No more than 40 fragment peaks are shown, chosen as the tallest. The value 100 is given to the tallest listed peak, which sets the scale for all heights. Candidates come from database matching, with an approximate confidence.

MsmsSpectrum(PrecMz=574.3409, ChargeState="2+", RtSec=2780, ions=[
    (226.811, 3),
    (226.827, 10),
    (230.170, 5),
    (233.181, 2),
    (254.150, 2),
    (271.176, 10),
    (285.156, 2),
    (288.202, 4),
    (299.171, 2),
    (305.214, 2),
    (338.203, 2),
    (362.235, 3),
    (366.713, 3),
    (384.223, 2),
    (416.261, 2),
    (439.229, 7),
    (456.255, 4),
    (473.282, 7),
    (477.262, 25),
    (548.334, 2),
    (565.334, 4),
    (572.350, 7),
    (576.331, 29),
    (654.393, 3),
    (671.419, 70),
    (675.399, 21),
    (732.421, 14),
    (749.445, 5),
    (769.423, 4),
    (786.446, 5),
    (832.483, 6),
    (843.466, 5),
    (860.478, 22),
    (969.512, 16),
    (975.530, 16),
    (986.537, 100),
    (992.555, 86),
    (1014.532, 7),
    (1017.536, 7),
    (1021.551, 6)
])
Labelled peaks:
- 288.202: y2+
- 416.261: y3+
- 473.282: y4+
- 572.350: y5+
- 671.419: y6+
- 786.446: y7+
- 362.235: b1+
- 477.262: b2+
- 576.331: b3+
- 675.399: b4+
- 732.421: b5+
- 860.478: b6+
- 271.176: y2-NH3+
- 456.255: y4-NH3+
- 654.393: y6-NH3+
- 769.423: y7-NH3+
- 548.334: a3+
- 832.483: a6+
- 565.334: parent-H2O++
- 285.156: internal-VGQ
- 299.171: internal-GQI
- 384.223: internal-VVGQ
- 305.214: tag ion
Shortlist:
1. (tmtpro)-GDVVGQIR | secure, 99%
Explained intensity: 47%; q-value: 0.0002; From protein: Asparaginase (Bd2485, Q6MKB9)

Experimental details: Organism: Bdellovibrio bacteriovorus HD100. Recorded for this sample: strain: HD100 and K-12 MG1655; material: cell pellet; genotype: wild type; medium: Ca/HEPES buffer. Digestion was done with trypsin. The measurements were made on Orbitrap Fusion Lumos.